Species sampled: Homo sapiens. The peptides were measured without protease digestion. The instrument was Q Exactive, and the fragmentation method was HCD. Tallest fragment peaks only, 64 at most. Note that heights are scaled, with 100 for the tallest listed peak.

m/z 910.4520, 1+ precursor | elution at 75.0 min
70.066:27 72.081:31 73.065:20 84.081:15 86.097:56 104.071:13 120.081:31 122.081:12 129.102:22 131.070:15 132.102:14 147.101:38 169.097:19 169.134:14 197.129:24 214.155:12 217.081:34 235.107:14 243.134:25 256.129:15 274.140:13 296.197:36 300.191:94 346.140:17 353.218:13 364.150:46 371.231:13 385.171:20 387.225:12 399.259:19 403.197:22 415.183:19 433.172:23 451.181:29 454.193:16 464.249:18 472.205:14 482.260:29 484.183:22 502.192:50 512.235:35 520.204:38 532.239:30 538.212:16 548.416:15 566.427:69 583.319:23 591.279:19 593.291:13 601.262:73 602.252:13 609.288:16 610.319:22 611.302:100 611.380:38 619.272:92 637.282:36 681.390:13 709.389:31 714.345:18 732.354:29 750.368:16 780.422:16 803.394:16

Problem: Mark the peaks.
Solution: 217.081 = b2, 364.150 = b3, 451.181 = b4, 538.212 = b5, 637.282 = b6, 750.368 = b7, 433.172 = b4-H2O, 520.204 = b5-H2O, 619.272 = b6-H2O, 732.354 = b7-H2O, 803.394 = b8-H2O, 609.288 = a6, 256.129 = int. SSV-H2O, 274.140 = int. SSV, 300.191 = int. SVL, 371.231 = int. SVLA, 387.225 = int. SSVL, 72.081 = Imm-V, 86.097 = Imm-L/I, 120.081 = Imm-F

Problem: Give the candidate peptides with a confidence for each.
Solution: SEFSSVLAA (high, 99%)

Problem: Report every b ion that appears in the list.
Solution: b2, b3, b4, b5, b6 and b7.